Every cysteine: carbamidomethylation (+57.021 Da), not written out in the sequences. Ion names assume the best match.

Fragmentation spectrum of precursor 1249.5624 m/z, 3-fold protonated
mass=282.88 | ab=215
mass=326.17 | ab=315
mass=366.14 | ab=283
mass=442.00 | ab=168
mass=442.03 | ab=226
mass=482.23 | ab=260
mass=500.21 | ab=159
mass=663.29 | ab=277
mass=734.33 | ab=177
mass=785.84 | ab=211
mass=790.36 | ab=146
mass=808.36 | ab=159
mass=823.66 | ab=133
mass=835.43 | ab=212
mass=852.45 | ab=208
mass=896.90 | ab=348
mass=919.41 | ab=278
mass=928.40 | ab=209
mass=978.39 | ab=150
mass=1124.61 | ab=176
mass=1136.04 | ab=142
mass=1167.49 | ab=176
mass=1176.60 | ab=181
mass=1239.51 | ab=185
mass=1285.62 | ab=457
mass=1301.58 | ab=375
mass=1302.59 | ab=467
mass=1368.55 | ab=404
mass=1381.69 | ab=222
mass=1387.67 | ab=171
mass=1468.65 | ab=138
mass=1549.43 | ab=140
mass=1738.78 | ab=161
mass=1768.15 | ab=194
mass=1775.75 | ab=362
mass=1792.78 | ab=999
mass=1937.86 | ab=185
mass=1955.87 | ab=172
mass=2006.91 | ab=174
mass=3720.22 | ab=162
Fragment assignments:
663.29: y6
734.33: y7
978.39: y9
1239.51: y11
1368.55: y12
1792.78: y16
896.90: y16^2
2006.91: y18
1738.78: y32^2
852.45: b9
1381.69: b14
928.40: b18^2
1775.75: y16-NH3
835.43: b9-NH3
919.41: b18-H2O^2
1937.86: b19-NH3
1302.59: b25-H2O^2
326.17: int. PDL
Top candidate: QAADGKAPIATVEEEDDDVPDLVENFDEASKDEAN (high, 90%)
Theoretical neutral mass: 3745.6602 Da | Precursor mass error: +1.4 ppm | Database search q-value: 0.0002 | Protein's organism: Sparus aurata | Neutral mass: 3745.665 Da

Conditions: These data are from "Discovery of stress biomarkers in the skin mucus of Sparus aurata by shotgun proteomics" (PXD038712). The sample was obtained from Sparus aurata. Experimental condition: material: skin mucus; treatment: hypoxia. Digestion protease: trypsin. Source instrument: Q Exactive.